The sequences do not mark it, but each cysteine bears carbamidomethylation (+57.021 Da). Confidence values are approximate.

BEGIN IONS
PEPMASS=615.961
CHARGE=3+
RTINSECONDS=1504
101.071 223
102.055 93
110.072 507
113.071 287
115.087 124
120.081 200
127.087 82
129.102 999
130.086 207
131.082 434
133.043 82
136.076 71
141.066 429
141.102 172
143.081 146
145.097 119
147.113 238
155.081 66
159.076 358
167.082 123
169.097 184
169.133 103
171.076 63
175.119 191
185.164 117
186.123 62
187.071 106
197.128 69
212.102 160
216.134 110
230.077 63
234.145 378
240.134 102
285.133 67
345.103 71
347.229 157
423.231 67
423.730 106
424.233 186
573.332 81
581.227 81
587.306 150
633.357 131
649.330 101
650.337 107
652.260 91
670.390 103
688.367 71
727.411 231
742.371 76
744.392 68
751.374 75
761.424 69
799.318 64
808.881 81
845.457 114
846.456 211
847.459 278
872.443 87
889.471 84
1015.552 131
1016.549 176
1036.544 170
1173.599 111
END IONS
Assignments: imm(Q) = 101.071 | imm(H) = 110.072 | imm(F) = 120.081 | y1-H2O = 129.102 | y1-NH3 = 130.086 | a2 = 131.082 | b2-H2O = 141.066 | y1 = 147.113 | b2 = 159.076 | internal-AD = 187.071 | b3-H2O = 212.102 | y2-H2O = 216.134 | internal-DN = 230.077 | y2 = 234.145 | internal-HF = 285.133 | internal-DDN = 345.103 | y3 = 347.229 | y10++ = 587.306 | y6 = 633.357 | y13-H2O++ = 742.371 | y7-NH3 = 744.392 | y13++ = 751.374 | y14++ = 808.881 | y8-NH3 = 872.443 | y8 = 889.471 | y9 = 1036.544 | y10 = 1173.599
Top hit: GTADDNVHFQQSAQISK, 99%
Elemental formula: C77H120N24O29
Theoretical neutral mass: 1844.8653 Da
Share of listed intensity explained: 56%
Backbone bonds with an ion: 10 of 16
From protein: Dipeptidyl peptidase 4 (DPP4, P27487)
Position in protein: 705-721
Protein's organism: Homo sapiens

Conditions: Biological source: Homo sapiens. Sample details: material: primary fibroblasts; treatment: untreated control; extract: cytoplasmic fraction; method: LC-MS/MS data-dependent, Q Exactive, label-free. Ion dissociation was performed by HCD.